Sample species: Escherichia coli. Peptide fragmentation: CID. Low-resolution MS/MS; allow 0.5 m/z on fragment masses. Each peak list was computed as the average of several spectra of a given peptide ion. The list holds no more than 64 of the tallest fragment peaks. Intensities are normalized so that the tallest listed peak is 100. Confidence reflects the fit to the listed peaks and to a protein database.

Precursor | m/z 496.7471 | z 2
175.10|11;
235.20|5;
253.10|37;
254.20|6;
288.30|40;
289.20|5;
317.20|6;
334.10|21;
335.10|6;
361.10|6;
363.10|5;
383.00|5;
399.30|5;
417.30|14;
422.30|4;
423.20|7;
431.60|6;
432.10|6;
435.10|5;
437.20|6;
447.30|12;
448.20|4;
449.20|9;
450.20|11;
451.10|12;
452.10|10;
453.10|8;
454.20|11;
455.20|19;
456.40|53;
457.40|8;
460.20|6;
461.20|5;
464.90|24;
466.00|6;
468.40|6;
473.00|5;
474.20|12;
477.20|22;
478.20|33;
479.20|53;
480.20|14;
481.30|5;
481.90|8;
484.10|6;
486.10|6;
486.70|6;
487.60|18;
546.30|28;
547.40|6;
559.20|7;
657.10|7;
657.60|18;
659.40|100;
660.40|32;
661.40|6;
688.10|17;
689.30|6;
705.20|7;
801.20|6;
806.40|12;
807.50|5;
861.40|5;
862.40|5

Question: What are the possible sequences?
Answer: WM(ox)IEELR
Match confidence: 99%
Competing matches: -

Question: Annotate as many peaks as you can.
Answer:
175.10,y1
288.30,y2
417.30,y3
546.30,y4
659.40,y5
806.40,y6
334.10,b2
447.30,b3
399.30,y3-H2O
487.60,p-H2O++
448.20,b3 isotope
547.40,y4 isotope
660.40,y5 isotope
807.50,y6 isotope

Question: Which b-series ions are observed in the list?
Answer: b2 and b3.

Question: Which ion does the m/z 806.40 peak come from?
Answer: Assignment for m/z 806.40: y6, i.e. the last 6 residues (MIEELR), charge 1+.